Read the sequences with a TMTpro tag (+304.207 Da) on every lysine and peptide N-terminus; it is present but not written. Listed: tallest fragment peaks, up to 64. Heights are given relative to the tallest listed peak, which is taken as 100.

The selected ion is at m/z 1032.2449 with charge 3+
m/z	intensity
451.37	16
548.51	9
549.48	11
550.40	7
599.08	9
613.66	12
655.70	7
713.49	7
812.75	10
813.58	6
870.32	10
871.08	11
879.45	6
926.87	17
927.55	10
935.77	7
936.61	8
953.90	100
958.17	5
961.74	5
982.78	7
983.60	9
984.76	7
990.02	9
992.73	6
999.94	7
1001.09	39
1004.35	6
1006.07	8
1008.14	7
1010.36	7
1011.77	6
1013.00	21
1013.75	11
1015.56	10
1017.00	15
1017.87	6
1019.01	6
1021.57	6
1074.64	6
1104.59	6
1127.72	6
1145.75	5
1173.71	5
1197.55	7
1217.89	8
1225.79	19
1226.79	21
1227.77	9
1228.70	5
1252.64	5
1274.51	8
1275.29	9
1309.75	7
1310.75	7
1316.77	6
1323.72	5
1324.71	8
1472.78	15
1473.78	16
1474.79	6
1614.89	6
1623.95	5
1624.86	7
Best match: LVEQHGSDIWWTLPPEQLLPK (confidence 90%)
PTMs: only the fixed ones; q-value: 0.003; Protein match: Isoleucine--tRNA ligase, mitochondrial (IARS2, Q9NSE4); Taxon: Homo sapiens; Order not fixed by the main ion series: L1-L13, P14-L18
Peak labels:
  451.37 y1
  548.51 y2
  613.66 y8++
  935.77 b13++
  1217.89 b18++
  1225.79 y8
  1274.51 b19++

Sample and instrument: This sample is of Homo sapiens origin. The sample: strain: HEK293T; material: cultured cells; extract: AHA-labelled newly synthesized proteins, streptavidin enrichment. The protease used was trypsin. Fragment spectra were generated by CID and measured on Orbitrap Fusion Lumos. The fragment scans are low resolution (about ±0.5 m/z).